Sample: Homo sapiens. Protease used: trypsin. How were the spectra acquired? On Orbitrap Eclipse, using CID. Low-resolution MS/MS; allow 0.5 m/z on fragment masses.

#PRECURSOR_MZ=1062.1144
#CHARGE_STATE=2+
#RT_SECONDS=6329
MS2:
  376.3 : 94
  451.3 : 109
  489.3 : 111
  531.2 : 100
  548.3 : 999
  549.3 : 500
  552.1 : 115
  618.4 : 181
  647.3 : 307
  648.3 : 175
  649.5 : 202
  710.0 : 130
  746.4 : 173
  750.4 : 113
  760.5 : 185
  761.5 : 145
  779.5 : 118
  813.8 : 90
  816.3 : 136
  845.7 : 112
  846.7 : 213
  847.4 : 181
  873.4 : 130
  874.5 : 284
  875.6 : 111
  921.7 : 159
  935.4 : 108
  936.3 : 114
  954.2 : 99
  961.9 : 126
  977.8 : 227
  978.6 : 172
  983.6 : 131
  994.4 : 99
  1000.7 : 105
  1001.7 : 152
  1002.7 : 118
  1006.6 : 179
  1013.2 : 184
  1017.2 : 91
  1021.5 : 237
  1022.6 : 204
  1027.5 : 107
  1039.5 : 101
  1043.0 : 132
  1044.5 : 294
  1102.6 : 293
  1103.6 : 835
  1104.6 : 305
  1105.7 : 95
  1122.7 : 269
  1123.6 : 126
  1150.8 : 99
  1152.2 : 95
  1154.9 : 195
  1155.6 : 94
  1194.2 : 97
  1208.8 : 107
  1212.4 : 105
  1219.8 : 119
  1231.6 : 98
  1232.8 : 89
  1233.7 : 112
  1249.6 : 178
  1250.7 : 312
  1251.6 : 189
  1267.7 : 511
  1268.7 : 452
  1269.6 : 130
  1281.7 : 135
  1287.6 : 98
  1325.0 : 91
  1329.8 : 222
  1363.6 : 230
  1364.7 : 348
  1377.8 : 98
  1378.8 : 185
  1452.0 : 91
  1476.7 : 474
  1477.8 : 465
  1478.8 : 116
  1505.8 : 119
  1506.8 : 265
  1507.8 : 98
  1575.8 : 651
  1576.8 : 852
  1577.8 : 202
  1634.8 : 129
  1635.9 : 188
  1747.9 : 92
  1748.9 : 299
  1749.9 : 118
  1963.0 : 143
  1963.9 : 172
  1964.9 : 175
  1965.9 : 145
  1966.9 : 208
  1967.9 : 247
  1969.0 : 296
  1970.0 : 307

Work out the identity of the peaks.
376.3 b(1) | 451.3 y(3) | 489.3 b(2) | 531.2 y(4)-NH3 | 548.3 y(4) | 618.4 b(3) | 647.3 y(5) | 746.4 b(4) | 760.5 y(6) | 873.4 y(7) | 874.5 b(5) or y(14)^2+ | 1001.7 y(8) | 1002.7 y(8) isotope | 1021.5 b(6) | 1102.6 y(9) | 1122.7 b(7) | 1123.6 b(7) isotope | 1231.6 y(10)-H2O | 1232.8 y(10)-H2O isotope | 1249.6 y(10) | 1250.7 b(8) | 1251.6 b(8) isotope | 1363.6 b(9) | 1377.8 y(11) | 1476.7 b(10) | 1477.8 b(10) isotope | 1505.8 y(12) | 1575.8 b(11) | 1634.8 y(13) | 1747.9 y(14)

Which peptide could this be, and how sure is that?
(+304.21)-ALEQQFTQLLVPYLR, very high

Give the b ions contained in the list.
b1, b2, b3, b4, b6, b7, b8, b9, b10 and b11.

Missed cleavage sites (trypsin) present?
No missed cleavages.